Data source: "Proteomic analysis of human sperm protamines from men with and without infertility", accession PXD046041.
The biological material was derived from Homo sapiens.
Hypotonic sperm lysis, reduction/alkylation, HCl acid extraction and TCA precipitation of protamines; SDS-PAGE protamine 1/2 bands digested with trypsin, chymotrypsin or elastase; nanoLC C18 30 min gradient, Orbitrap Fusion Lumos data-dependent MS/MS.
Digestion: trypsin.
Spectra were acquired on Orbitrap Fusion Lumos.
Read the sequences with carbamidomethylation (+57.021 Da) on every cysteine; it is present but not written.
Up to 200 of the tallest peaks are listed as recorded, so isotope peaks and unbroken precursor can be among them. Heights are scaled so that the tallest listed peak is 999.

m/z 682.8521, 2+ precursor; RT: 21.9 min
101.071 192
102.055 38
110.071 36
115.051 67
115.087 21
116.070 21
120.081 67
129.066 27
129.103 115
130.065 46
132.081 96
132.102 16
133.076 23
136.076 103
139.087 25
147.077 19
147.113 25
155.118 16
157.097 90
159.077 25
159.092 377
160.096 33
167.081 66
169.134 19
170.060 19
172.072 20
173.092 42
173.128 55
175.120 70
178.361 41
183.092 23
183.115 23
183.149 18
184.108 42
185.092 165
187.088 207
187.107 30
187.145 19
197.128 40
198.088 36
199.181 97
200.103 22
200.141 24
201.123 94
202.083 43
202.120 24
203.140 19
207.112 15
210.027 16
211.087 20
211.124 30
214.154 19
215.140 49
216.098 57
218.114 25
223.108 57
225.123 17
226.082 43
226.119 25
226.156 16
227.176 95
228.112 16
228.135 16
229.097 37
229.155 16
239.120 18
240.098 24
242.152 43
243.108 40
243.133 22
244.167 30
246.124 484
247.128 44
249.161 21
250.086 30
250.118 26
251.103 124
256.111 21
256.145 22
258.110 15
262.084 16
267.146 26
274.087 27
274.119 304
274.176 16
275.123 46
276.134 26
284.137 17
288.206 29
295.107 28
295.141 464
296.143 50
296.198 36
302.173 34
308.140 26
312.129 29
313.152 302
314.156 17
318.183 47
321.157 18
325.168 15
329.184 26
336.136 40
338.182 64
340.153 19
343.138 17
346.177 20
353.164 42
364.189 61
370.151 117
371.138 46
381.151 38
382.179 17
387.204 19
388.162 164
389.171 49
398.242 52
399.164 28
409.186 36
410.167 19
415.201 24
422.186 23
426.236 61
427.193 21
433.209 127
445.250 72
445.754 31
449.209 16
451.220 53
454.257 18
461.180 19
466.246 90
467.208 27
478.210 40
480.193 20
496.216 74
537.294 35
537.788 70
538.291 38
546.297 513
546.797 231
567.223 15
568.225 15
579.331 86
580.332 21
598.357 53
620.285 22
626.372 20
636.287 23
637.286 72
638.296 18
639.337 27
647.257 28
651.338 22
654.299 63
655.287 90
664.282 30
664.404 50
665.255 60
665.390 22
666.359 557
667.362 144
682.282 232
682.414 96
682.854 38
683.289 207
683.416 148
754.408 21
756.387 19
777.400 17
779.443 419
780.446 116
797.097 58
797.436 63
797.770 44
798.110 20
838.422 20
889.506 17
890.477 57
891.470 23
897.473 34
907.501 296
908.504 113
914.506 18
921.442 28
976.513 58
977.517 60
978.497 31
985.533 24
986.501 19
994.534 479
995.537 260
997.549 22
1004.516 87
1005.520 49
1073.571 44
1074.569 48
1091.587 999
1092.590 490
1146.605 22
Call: SWPSQISLQYR
Match confidence: 0.99
Mods: none; Chemical formula: C62H93N17O18; Termini: one end was not made by the enzyme; Residues the ladder does not order: none
Marked peaks: 175.12 (y1+), 338.18 (y2+), 466.25 (y3+), 579.33 (y4+), 666.36 (y5+), 779.44 (y6+), 907.50 (y7+), 454.26 (y7++), 994.53 (y8+), 1091.59 (y9+), 546.30 (y9++), 639.34 (y10++), 274.12 (b2+), 321.16 (y2-NH3+), 325.17 (y5-NH3++), 890.48 (y7-NH3+), 445.25 (y7-H2O++), 1073.57 (y9-H2O+), 1074.57 (y9-NH3+), 537.29 (y9-H2O++), 537.79 (y9-NH3++), 256.11 (b2-H2O+), 353.16 (b3-H2O+), 246.12 (a2+), 682.85 (p++), 157.10 (PS-CO internal), 167.08 (PS-H2O internal), 173.13 (IS-CO internal), 183.12 (IS-H2O internal), 185.09 (PS internal), 198.09 (SQ-H2O internal), 201.12 (IS internal), 214.15 (QI-CO internal), 216.10 (SQ internal), 242.15 (QI internal), 295.14 (PSQ-H2O internal), 313.15 (PSQ internal), 329.18 (SQI internal), 426.24 (PSQI internal), 101.07 (imm. Q), 136.08 (imm. Y), 159.09 (imm. W), 160.10 (imm. W isotope), 247.13 (a2+ isotope), 275.12 (b2+ isotope), 296.14 (PSQ-H2O internal isotope), 314.16 (PSQ internal isotope), 445.75 (y7-H2O++ isotope), 538.29 (y9-NH3++ isotope), 546.80 (y9++ isotope), 580.33 (y4+ isotope), 667.36 (y5+ isotope), 780.45 (y6+ isotope), 908.50 (y7+ isotope), 995.54 (y8+ isotope), 1092.59 (y9+ isotope)